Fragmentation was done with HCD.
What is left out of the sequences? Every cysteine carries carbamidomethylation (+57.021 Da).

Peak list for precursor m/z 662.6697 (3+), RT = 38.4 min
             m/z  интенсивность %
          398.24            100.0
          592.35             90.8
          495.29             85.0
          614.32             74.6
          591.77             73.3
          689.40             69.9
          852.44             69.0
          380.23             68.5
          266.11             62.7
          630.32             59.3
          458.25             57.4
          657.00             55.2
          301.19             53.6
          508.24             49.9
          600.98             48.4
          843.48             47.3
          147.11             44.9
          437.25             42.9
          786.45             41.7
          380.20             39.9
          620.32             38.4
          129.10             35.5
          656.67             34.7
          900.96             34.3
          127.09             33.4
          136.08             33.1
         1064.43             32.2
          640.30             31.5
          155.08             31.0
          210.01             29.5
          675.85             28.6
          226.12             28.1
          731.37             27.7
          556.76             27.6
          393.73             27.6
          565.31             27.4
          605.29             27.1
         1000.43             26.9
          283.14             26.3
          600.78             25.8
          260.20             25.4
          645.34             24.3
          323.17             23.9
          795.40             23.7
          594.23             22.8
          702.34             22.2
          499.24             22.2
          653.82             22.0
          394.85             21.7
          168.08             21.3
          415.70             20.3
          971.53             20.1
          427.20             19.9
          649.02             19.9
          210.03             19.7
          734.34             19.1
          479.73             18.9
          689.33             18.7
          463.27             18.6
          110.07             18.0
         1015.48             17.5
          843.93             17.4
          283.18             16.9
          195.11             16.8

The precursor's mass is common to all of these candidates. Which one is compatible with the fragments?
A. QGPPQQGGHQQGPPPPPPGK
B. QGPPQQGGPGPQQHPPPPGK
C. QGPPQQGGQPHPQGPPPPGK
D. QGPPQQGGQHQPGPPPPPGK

Result: A, QGPPQQGGHQQGPPPPPPGK. Ion matches (b and y): 17 for A, 11 for B, 13 for C and 15 for D.

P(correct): 99%
Matched peaks: 110.07: imm(H), 127.09: int(GP-28), 129.10: y1-18, 147.11: y1, 155.08: int(GP), 168.08: b2-18, 195.11: int(PP), 226.12: int(PQ), 266.11: b3-17, 283.14: b3, 283.18: y3-18, 301.19: y3, 323.17: int(PPQ), 380.20: b4, 380.23: y4-18, 393.73: y8^2+, 398.24: y4, 495.29: y5, 499.24: b10-18^2+, 591.77: b12-18^2+, 592.35: y6, 600.78: b12^2+, 600.98: y18^3+, 640.30: b13-18^2+, 656.67: p-18^3+, 657.00: p-17^3+, 675.85: y14^2+, 689.33: b14-17^2+, 689.40: y7, 731.37: y15-17^2+, 786.45: y8, 795.40: y16-17^2+, 843.48: y9, 843.93: y17-17^2+, 852.44: y17^2+, 900.96: y18^2+, 971.53: y10, 1015.48: b10